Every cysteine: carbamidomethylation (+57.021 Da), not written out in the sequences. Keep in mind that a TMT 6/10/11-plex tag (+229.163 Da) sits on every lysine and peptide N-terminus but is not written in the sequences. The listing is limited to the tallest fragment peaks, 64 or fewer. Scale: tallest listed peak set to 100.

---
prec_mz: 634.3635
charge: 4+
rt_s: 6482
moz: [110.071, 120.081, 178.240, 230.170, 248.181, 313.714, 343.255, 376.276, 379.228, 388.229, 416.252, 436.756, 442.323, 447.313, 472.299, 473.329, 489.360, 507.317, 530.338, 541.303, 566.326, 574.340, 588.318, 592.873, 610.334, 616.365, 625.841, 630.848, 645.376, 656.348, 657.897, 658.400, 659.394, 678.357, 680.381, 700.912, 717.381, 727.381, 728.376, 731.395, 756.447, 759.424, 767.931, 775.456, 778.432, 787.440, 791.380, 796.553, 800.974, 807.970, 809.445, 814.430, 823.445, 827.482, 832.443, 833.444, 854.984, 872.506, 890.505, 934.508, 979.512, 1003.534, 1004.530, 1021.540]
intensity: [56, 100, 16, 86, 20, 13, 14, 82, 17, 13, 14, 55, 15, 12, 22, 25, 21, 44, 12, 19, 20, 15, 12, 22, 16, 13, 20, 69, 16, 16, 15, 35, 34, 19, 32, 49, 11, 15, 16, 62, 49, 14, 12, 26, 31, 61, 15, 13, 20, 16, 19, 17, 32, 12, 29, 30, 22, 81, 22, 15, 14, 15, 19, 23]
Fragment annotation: [(376.276, "y1 +K"), (659.394, "y4 +GPE"), (756.447, "y5 +P"), (827.482, "y6 +A"), (592.873, "y7^2+ +K"), (700.912, "y9^2+ +SE"), (800.974, "y11^2+ +SI"), (731.395, "y16^3+"), (343.255, "b1 +L"), (442.323, "b2 +V"), (658.400, "b4 +SE"), (787.440, "b5 +E"), (934.508, "b6 +F"), (1021.540, "b7 +S"), (574.340, "internal SEK"), (645.376, "internal SEKA"), (120.081, "imm. F"), (230.170, "tag ion")]
Possible identities:
- LVSEEFSISEKAPGPEK (prob. 0.98)
Theoretical neutral mass: 2533.4248 Da; Precursor error: +0.0 ppm; Explained intensity: 40%; Bond coverage: 12 of 16; From protein: Ladinin 1 (LAD1, A0ABI7W7V4); Position in protein: 190-206; Precursor neutral mass: 2533.425 Da; Order taken from the database: S3-E4, S9-E10, G14-E16

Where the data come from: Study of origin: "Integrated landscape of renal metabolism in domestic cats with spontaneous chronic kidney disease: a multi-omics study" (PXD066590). This sample is of Felis catus origin. Sample details: material: kidney medulla. The protease here was trypsin. Note that the instrument was Orbitrap Fusion Lumos.